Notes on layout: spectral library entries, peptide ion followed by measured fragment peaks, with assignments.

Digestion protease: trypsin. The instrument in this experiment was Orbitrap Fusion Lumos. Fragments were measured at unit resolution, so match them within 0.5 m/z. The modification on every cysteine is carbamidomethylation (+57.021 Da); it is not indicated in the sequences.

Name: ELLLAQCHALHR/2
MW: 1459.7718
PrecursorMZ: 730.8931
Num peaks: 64
169.15 8
171.17 19
175.21 33 y1+
197.30 9
199.21 21
215.21 41 a2+
225.15 11 b2-H2O+
227.23 13
231.15 6
243.18 95 b2+
256.18 15
259.20 16
268.22 7
298.27 6
310.30 7
312.26 34 y2+
314.28 7
338.29 20 b3-H2O+
341.26 9
354.18 8
356.27 62 b3+
372.21 10
397.31 7 y6++
425.29 24 y3+
427.28 12
434.34 8
451.29 10 b4-H2O+
452.47 14
461.37 7 y7++
469.35 13 b4+
496.73 72 y8++
540.36 7 b5+
544.68 7
553.42 54 y9++
609.95 52 y10++
633.45 26 y5+
666.48 14 y11++
713.38 7
722.06 57 parent-H2O++
747.46 7
748.52 7
793.43 50 y6+
794.48 7 y6+ iso1
875.49 8
880.45 7
903.41 7 y7-H2O+
904.45 8 y7-NH3+
921.48 63 y7+
922.47 7 y7+ iso1
975.53 11 y8-NH3+
976.49 18
991.69 8
992.50 100 y8+
993.47 13 y8+ iso1
1036.50 7 b9+
1088.49 7 y9-NH3+
1089.63 7
1091.51 7
1092.58 16
1094.51 7
1105.57 41 y9+
1149.61 7 b10+
1218.68 10 y10+
1262.69 9
Probability: 0.99

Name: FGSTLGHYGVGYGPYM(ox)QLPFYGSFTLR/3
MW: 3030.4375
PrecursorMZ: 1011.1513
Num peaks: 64
110.21 4 immonium H
120.11 5
136.03 6 immonium Y
175.15 8 y1+
217.13 9
233.21 7
244.13 3
245.11 8
261.17 6
272.05 3
276.17 9
290.22 3
318.23 5
341.12 6
359.14 3
375.20 3 b4-H2O+
389.27 6 y3+
408.18 8
425.30 3
427.21 6
454.28 4
465.18 4
482.30 5
514.26 3
536.32 7 y4+
539.32 3
544.38 4 y9++
593.27 6
642.38 5
649.30 3
672.42 4
680.36 14 y6+
681.36 5 y6+ iso1
685.55 5
700.44 7 b7+
706.27 4
764.63 4
765.35 3
813.42 3
829.34 4
835.49 3
843.44 16 y7+
844.45 4 y7+ iso1
852.50 5 b16++
863.47 6 b8+
884.50 3
947.91 4
979.51 15
990.51 8 y8+
991.54 5
1002.49 4
1019.44 10 b10+
1020.50 4 b10+ iso1
1037.58 4
1076.50 6 b11+
1087.54 100 y9+
1088.52 43 y9+ iso1
1089.52 5
1200.59 6 y10+
1201.67 4 y10+ iso1
1211.52 3
1239.50 6
1240.57 3
1296.59 5 b13+
Probability: 0.99

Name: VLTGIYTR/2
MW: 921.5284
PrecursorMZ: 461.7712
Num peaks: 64
110.14 4
120.23 3
129.22 3
130.16 2
136.16 4 immonium Y
147.21 2
157.22 1
158.17 2
159.17 2
171.16 1
175.20 7 y1+
185.26 60 a2+
186.25 6
187.29 3
199.19 5
207.17 8
208.17 3
213.23 18 b2+
214.19 2
215.28 4
227.21 4
254.27 1
259.23 3 y2-NH3+
265.31 1
266.30 2
272.20 4
276.35 3 y2+
284.24 3
292.24 1
314.35 1
338.88 2
340.30 2
346.70 4
397.42 2
403.33 8
404.34 1
410.32 3
422.32 5 y3-NH3+
436.33 6
437.32 7
439.31 13 y3+
452.87 4 parent-H2O++
551.33 2
552.42 8 y4+
559.44 2
560.42 2
583.38 1
609.43 22 y5+
610.39 2 y5+ iso1
653.40 2
666.42 4
687.52 2
688.50 4
692.44 5 y6-H2O+
693.50 2
696.44 3
709.43 9
710.44 100 y6+
711.40 6 y6+ iso1
720.42 10 a7+
805.50 4 y7-H2O+
823.52 15 y7+
824.51 2 y7+ iso1
825.52 3
Probability: 0.99

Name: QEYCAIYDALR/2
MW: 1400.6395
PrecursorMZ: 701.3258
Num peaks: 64
110.20 7
120.19 8
129.22 15
133.08 10
136.17 31 immonium Y
147.17 9
159.14 12
169.27 9
175.17 17 y1+
181.23 8
185.31 7
187.31 7
195.20 7
199.24 6
201.25 8
212.25 11
213.24 45
215.26 7
229.16 6
230.16 20 a2+
232.20 7
233.25 7
240.22 19 b2-H2O+
241.21 30 b2-NH3+
244.22 6
247.21 10
258.15 23 b2+
272.24 7
288.29 8 y2+
297.26 6
324.19 11
342.29 15 y3-NH3+
343.27 7
345.29 8
359.29 31 y3+
403.29 11 b3-H2O+
404.22 12 b3-NH3+
415.27 6
421.25 17 b3+
460.33 9
473.20 24
474.28 18 y4+
544.25 17
564.29 9 b4-NH3+
569.31 6
634.35 8 b5-H2O+
635.27 7
637.43 62 y5+
638.45 11 y5+ iso1
670.58 11
673.42 6
683.36 11
684.35 14
692.52 100 parent-H2O++
750.46 37 y6+
803.52 8 y7-H2O+
821.53 52 y7+
877.53 6
932.50 11
981.51 35 y8+
982.47 7 y8+ iso1
1060.59 7
1144.56 37 y9+
1161.58 17
Probability: 0.99